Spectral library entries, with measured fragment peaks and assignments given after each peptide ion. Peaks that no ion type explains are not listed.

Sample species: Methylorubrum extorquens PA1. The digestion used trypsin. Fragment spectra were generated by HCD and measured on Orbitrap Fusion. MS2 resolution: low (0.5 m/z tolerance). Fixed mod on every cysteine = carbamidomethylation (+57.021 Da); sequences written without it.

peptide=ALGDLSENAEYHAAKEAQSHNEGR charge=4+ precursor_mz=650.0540
157.1 83 a2 or y1-H2O
185.1 40 b2
232.2 12 y2
242.1 9 b3
357.3 13 b4
479.2 8 y13+++
514.2 6 y9++
600.3 9 y16+++
614.1 15 y11++
681.2 23 y18+++ or y6-H2O
710.3 100 y19+++
718.1 13 y13++
748.0 28 y20+++
786.2 26 b15++ or y21+++
799.3 68 y14++
805.2 79 y22+++
864.2 24 y15++
899.4 19 y16++
956.7 36 y17++
1064.8 47 y19++
Assignment confidence: confident, 99%

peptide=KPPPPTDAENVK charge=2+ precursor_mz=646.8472
129.2 16 y1-H2O
208.2 6 b2-H2O
226.2 12 b2
305.2 5 b3-H2O
360.2 2 y3
437.5 2 y8++
485.9 30 y9++
534.5 41 y10++
560.4 7 y5
583.0 100 y11++
638.1 22 precursor-H2O++
733.6 2 b7
873.6 5 y8
874.4 1 y8 isotope
933.6 1 b9
970.6 15 y9
971.6 5 y9 isotope
1047.7 3 b10
1067.7 33 y10
1068.6 9 y10 isotope
1164.8 3 y11
Assignment confidence: confident, 99%

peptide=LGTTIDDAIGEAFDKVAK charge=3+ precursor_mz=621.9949
120.1 23 immonium F
373.4 24 b4
483.0 77 y9++
498.2 28 y14+++
616.4 54 precursor-H2O+++
690.0 53 y13++
707.6 60 y6
746.8 60 y14++
769.4 25 b8-H2O
778.6 38 y7
796.9 68 y15++
876.4 100 y17++
964.7 63 y9
965.7 27 y9 isotope
Assignment confidence: confident, 99%

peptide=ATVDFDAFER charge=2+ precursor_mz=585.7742
120.1 30 immonium F
145.1 34 a2
155.3 14 b2-H2O
173.1 73 b2
254.1 31 b3-H2O
387.3 9 b4
451.2 7 y3
522.3 38 y4
637.4 48 y5
784.6 72 y6
785.5 12 y6 isotope
899.6 100 y7
900.6 12 y7 isotope
998.6 23 y8
999.6 16 y8 isotope
1099.8 8 y9
Assignment confidence: confident, 99%